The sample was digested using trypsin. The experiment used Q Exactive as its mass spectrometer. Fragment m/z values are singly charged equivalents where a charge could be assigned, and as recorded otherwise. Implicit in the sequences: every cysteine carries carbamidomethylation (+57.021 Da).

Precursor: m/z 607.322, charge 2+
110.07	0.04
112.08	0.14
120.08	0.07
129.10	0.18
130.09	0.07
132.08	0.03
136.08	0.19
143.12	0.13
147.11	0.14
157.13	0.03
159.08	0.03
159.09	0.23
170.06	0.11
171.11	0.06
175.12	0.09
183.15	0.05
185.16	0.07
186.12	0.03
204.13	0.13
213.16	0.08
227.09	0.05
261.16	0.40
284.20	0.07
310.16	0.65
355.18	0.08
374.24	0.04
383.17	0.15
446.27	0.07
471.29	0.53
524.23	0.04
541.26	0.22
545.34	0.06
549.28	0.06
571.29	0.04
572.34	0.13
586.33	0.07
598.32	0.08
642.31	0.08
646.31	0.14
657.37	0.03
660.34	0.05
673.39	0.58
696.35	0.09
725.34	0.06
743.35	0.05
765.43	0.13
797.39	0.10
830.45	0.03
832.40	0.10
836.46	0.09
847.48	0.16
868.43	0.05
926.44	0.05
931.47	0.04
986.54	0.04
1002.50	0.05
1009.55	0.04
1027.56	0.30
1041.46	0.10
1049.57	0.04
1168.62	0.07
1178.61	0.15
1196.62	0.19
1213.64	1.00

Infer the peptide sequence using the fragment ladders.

The uncharged mass of the precursor at m/z 607.322 (2+) is 1212.629 Da.

From the C-terminus, the y series, with water plus one proton (19.018) as its origin:
y1 147.11: +128.09 = K
y2 204.13: +57.02 = G
y3 261.16: +57.03 = G
y4 374.24: +113.08 = L/I
y5 471.29: +97.05 = P
y6 572.34: +101.05 = T
y7 673.39: +101.05 = T
y8 1027.56: +354.17 = K(+226.08)
Remainder from the last y ion to MH+: 186.08 = W

b series, reading in from the N-terminus, initial value a proton (1.007):
b 541.26: +540.25 = a gap, not read here
b 642.31: +101.05 = T
b 743.35: +101.04 = T

The match is WK[Biotin]TTPLGGK (calculated mass 1212.633 Da). Note that the steps do not separate L from I.

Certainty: 90%
Peak labels:
- 147.11: y1
- 204.13: y2
- 261.16: y3
- 374.24: y4
- 471.29: y5
- 572.34: y6
- 673.39: y7
- 1027.56: y8
- 541.26: b2
- 642.31: b3
- 743.35: b4
- 129.10: y1-H2O
- 130.09: y1-NH3
- 186.12: y2-H2O
- 1009.55: y8-H2O
- 725.34: b4-H2O
- 598.32: precursor-H2O++
- 1213.64: precursor
- 159.09: immonium W